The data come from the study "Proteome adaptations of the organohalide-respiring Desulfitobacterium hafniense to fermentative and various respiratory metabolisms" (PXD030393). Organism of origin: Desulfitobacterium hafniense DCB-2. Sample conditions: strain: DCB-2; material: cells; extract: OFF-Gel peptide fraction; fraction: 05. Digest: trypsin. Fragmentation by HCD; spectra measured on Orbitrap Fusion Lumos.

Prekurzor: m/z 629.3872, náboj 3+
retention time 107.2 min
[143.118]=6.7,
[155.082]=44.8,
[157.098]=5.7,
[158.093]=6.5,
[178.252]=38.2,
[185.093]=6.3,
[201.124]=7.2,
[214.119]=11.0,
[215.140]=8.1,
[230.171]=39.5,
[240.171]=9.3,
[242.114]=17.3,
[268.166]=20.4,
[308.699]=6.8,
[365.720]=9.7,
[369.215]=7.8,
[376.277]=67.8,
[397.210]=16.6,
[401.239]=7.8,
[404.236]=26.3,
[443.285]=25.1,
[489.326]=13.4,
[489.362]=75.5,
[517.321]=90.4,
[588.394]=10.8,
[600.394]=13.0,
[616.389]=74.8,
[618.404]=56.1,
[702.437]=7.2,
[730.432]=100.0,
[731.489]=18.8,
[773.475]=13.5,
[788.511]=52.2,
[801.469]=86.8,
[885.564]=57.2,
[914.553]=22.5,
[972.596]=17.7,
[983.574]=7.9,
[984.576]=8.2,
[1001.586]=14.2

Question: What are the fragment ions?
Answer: {"376.277": "y1 +K[TMT6plex]", "489.362": "y2 +L", "618.404": "y3 +E", "731.489": "y4 +L", "788.511": "y5 +G", "885.564": "y6 +P", "443.285": "y6(2+)", "972.596": "y7 +S", "404.236": "b2 +[TMT6plex]-SS", "517.321": "b3 +L", "616.389": "b4 +V", "730.432": "b5 +N", "801.469": "b6 +A", "914.553": "b7 +L", "1001.586": "b8 +S", "600.394": "y3-H2O", "983.574": "b8-H2O", "489.326": "a3", "588.394": "a4", "702.437": "a5", "773.475": "a6", "155.082": "internal PG", "157.098": "internal SP-CO", "185.093": "internal SP", "201.124": "internal SL", "214.119": "internal VN", "242.114": "internal SPG", "268.166": "internal PGL", "369.215": "internal ALSP", "397.210": "internal PGLE", "230.171": "tag ion", "984.576": "b8-H2O+i"}

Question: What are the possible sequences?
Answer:
* [TMT6plex]-SSLVNALSPGLELK[TMT6plex]: 0.99